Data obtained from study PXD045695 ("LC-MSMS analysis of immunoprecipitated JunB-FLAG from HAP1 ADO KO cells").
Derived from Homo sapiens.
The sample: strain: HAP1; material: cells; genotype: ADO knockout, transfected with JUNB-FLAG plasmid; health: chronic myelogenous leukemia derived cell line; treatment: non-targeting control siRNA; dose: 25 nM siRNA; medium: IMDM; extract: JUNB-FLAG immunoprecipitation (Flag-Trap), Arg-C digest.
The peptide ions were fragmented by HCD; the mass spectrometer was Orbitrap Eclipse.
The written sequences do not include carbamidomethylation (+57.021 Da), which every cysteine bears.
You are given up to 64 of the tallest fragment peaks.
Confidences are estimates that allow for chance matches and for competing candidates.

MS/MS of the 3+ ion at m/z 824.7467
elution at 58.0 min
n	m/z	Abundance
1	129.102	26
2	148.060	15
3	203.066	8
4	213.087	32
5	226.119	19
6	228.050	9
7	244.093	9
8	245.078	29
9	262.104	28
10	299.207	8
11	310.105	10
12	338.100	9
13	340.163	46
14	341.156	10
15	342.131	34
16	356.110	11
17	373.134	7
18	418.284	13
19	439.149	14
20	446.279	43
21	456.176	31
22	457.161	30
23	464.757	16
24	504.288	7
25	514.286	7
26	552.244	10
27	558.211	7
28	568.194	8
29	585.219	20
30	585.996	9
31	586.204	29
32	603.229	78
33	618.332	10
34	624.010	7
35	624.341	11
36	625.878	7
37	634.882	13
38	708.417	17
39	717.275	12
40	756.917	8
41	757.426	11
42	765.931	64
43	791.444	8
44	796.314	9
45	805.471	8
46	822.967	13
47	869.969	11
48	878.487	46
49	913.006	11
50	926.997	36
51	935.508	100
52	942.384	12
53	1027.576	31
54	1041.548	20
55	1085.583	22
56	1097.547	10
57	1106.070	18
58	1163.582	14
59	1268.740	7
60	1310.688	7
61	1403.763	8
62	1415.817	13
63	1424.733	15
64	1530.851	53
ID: KGLFPFTHVKIFDPQNPDENE - firm, 99%
Calculated monoisotopic mass: 2471.2121 Da
Error: +2.5 ppm
Backbone bonds with an ion: 13 of 20
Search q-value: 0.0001
Source protein: Crk-like protein (CRKL, P46109)
Residues: 283-303
Species: Homo sapiens
Interpreted peaks: y(1) (148.060), int(DP) (213.087), int(PQ) (226.119), y(2)-H2O (244.093), y(2)-NH3 (245.078), y(2) (262.104), b(3) (299.207), int(PQN) (340.163), int(PDE) (342.131), y(3)-H2O (373.134), a(4) (418.284), b(4) (446.279), int(NPDE) (456.176), b(8)²⁺ (464.757), b(9)²⁺ (514.286), int(PQNPD) (552.244), y(5)-H2O (585.219), y(5)-NH3 (586.204), y(5) (603.229), b(11)-H2O²⁺ (625.878), b(11)²⁺ (634.882), b(12)²⁺ (708.417), y(6) (717.275), b(13)²⁺ (765.931), b(7) (791.444), b(15)-NH3²⁺ (869.969), b(15)²⁺ (878.487), b(16)-NH3²⁺ (926.997), b(16)²⁺ (935.508), y(8) (942.384), b(9) (1027.576), b(18)²⁺ (1041.548), b(19)-NH3²⁺ (1097.547), b(19)²⁺ (1106.070), b(12) (1415.817), b(13) (1530.851)